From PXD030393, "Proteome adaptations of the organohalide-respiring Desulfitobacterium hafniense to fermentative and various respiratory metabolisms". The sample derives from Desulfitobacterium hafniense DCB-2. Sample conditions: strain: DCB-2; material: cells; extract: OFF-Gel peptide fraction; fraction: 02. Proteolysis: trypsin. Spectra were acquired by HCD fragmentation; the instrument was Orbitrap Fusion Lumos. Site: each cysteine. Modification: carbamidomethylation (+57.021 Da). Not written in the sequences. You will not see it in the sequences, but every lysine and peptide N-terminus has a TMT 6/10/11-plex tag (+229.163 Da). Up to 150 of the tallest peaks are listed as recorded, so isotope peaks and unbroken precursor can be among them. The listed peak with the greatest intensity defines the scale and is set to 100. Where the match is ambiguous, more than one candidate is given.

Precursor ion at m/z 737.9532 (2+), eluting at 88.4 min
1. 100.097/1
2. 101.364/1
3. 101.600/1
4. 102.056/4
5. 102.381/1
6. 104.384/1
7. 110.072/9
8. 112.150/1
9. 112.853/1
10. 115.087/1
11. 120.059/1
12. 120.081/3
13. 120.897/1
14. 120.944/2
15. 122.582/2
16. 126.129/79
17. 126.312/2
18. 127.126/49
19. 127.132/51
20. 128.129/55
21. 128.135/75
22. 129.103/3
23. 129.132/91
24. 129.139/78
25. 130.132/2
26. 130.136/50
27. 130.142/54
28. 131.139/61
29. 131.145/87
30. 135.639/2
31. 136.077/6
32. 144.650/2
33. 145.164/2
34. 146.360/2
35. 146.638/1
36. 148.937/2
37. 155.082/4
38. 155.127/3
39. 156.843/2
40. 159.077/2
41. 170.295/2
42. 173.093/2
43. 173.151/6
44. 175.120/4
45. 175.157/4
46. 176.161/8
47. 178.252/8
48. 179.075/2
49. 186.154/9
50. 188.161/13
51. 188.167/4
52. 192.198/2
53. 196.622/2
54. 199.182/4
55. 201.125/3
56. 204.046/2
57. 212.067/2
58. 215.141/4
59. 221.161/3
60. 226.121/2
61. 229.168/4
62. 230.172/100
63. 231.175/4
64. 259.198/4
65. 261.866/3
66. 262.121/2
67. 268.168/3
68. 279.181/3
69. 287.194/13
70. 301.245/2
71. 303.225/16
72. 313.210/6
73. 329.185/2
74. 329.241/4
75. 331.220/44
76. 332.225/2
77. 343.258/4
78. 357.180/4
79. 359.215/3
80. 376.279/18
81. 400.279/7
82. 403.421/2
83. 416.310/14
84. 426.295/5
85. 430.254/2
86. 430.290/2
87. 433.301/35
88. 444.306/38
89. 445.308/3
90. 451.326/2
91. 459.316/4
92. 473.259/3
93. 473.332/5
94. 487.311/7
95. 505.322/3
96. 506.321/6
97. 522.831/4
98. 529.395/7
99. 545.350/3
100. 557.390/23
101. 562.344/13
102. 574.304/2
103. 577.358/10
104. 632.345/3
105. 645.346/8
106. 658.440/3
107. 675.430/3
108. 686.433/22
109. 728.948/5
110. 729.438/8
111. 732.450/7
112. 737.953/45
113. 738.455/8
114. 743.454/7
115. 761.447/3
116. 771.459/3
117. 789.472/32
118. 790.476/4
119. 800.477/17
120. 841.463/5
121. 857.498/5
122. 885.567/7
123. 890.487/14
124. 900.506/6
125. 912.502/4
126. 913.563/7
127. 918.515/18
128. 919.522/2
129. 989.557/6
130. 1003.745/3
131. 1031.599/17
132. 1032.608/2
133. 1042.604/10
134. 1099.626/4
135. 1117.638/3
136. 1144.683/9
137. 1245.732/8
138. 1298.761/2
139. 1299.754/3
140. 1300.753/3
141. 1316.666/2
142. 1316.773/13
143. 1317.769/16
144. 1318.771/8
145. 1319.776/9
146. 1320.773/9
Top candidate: TLLEGGLEGK (prob. 99%)
Modifications: only the fixed ones; Elemental formula: C60[13C]8H117N13[15N]2O20; Calculated mass: 1473.8808 Da; Matched intensity: 77%; Cleavages seen: 9 of 9; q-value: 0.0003; Protein: AAA+ ATPase domain-containing protein (Dhaf_3284, B8G2F2); Location: 336-345; Measured neutral mass: 1473.892 Da
Assigned peaks: immonium E (102.056); tag reporter (126.129); tag reporter (127.126); tag reporter (127.132); tag reporter (128.129); tag reporter (128.135); tag reporter (129.132); tag reporter (129.139); tag reporter (130.132); tag reporter (130.136); tag reporter (130.142); tag reporter (131.139); tag reporter (131.145); intact tag (230.172); intact tag+i (231.175); a1 (303.225); b1 (331.220); b1+i (332.225); int LEGG (357.180); y1 (376.279); a2 (416.310); b2-H2O (426.295); y2 (433.301); b2 (444.306); b2+i (445.308); a3 (529.395); b3 (557.390); y3 (562.344); a4 (658.440); y4 (675.430); b4 (686.433); precursor-H2O^2 (728.948); precursor-NH3^2 (729.438); y5 (732.450); precursor^2 (737.953); precursor^2+i (738.455); b5 (743.454); y6-H2O (771.459); y6 (789.472); y6+i (790.476); b6 (800.477); a7 (885.567); y7-H2O (900.506); b7 (913.563); y7 (918.515); y7+i (919.522); y8 (1031.599); y8+i (1032.608); b8 (1042.604); b9 (1099.626); y9 (1144.683)